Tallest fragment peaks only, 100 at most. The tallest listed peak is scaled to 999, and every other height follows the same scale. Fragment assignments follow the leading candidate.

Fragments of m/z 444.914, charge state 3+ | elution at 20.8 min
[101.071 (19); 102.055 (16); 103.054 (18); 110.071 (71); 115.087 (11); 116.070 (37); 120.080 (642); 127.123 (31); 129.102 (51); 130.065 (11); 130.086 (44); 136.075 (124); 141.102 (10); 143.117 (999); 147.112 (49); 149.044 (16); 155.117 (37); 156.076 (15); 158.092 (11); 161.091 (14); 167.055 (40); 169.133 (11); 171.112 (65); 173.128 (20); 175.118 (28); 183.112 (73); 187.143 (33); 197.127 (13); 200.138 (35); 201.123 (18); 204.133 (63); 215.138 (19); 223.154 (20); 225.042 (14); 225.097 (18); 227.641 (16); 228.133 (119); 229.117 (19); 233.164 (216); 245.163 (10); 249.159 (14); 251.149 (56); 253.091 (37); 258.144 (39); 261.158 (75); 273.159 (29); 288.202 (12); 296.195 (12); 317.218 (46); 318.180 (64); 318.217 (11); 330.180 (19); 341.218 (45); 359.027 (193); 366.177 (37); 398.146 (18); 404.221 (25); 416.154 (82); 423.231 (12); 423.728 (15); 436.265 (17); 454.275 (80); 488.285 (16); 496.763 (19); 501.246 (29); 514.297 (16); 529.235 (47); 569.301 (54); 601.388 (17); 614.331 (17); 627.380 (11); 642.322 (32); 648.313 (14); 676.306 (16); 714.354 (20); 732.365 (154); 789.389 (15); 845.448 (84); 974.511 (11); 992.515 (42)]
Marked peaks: 147.112 [y(1)]; 204.133 [y(2)]; 317.218 [y(3)]; 454.275 [y(4)]; 227.641 [y(4)++]; 569.301 [y(5)]; 732.365 [y(6)]; 845.448 [y(7)]; 423.231 [y(7)++]; 992.515 [y(8)]; 496.763 [y(8)++]; 171.112 [b(1)]; 228.133 [b(2)]; 341.218 [b(3)]; 488.285 [b(4)]; 129.102 [y(1)-H2O]; 130.086 [y(1)-NH3]; 436.265 [y(4)-H2O]; 714.354 [y(6)-H2O]; 974.511 [y(8)-H2O]; 143.117 [a(1)]; 200.138 [a(2)]; 223.154 [int HL-CO]; 225.097 [int DH-CO]; 233.164 [int LF-CO]; 251.149 [int HL]; 253.091 [int DH]; 261.158 [int LF]; 318.180 [int GLF]; 366.177 [int DHL]; 416.154 [int YDH]; 529.235 [int LYDH]; 110.071 [imm. H]; 120.080 [imm. F]; 136.075 [imm. Y]
Best match: [Carbamidomethyl]-IGLFLYDHLGK [0.85]
PTMs: carbamidomethylation on the N-terminus
Chemical formula: C64H97N15O16
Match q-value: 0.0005
Precursor neutral mass: 1331.720 Da
Stretches of unproven order: none

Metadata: Protease: trypsin. Instrument = Q Exactive HF; fragmentation = HCD.